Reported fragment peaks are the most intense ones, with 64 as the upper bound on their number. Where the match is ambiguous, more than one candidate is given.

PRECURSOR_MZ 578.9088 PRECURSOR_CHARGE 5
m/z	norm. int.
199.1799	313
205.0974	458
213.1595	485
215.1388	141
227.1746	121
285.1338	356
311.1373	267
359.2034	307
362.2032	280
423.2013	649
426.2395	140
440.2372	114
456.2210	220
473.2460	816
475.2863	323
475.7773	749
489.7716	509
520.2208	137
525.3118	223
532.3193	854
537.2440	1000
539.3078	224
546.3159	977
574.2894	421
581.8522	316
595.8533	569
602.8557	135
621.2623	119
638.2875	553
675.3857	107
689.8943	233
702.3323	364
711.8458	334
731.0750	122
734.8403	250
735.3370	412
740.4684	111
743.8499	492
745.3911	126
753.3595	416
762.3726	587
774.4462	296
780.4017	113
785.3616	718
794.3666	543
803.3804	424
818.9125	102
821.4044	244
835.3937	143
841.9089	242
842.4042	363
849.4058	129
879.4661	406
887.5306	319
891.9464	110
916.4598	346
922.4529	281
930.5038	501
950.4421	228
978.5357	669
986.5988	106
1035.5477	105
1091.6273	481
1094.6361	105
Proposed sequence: GFFKKGDVVIVLTGW(+3.99)RPGSGFTNTM(+15.99)R (confidence 35%); another sequence or form (confidence 65%)
Observed mass: 2889.508 Da
Ions assigned:
423.20 y3
537.24 y4
638.29 y5
785.36 y6
743.85 y13++
794.37 y14++
205.10 b2
780.40 b7
879.47 b8
440.24 b8++
978.54 b9
489.77 b9++
1091.63 b10
546.32 b10++
595.85 b11++
359.20 y3-CH4SO
473.25 y4-CH4SO
520.22 y4-NH3
574.29 y5-CH4SO
621.26 y5-NH3
311.14 y5-NH3++
711.85 y13-CH4SO++
734.84 y13-H2O++
735.34 y13-NH3++
762.37 y14-CH4SO++
841.91 y15-H2O++
842.40 y15-NH3++
891.95 y16-NH3++
213.16 internal VI
215.14 internal LT

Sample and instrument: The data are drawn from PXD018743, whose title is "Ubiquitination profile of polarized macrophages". Organism: Mus musculus. The sample: material: macrophages; treatment: lipopolysaccharide; extract: K-ε-GG ubiquitin remnant peptide enrichment. Digestion protease: trypsin. Which instrument and fragmentation? Q Exactive and HCD.